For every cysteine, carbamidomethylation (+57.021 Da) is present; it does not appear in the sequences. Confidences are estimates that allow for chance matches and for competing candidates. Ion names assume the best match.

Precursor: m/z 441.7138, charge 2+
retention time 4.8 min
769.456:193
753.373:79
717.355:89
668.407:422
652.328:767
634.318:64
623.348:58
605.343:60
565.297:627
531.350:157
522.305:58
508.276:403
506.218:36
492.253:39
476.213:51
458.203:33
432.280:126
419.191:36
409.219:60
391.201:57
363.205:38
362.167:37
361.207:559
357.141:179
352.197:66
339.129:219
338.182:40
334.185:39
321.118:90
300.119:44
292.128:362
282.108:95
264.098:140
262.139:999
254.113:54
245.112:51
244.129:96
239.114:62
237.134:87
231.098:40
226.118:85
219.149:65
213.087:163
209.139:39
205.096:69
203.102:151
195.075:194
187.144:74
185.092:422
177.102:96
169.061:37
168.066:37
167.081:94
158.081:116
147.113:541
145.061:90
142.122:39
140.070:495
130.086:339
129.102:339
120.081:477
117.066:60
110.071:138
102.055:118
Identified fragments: y1 (147.113); y2 (262.139); y3 (361.207); y4 (508.276); y5 (565.297); y6 (652.328); y7 (753.373); b2 (231.098); y1-H2O (129.102); y1-NH3 (130.086); y2-H2O (244.129); y2-NH3 (245.112); y6-H2O (634.318); b2-H2O (213.087); b3-H2O (300.119); b4-H2O (357.141); a1 (102.055); a2 (203.102); internal SG-CO (117.066); internal SG (145.061); internal GF-CO (177.102); internal GF (205.096); internal SGF (292.128); internal GFVD (419.191); immonium F (120.081)
Likeliest peptide: ETSGFVDK
Confidence: 99%
Cleavages seen: 7 of 7
Likely interfering peptide: LTHVTALK/2 at m/z 441.77, with b3 (352.197); y4 (432.280); y5 (531.350); b6 (623.348); y6 (668.407); y7 (769.456)

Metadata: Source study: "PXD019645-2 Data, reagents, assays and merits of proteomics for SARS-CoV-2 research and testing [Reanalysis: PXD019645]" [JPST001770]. Proteolytic enzyme: trypsin. Instrument | Orbitrap Fusion Lumos.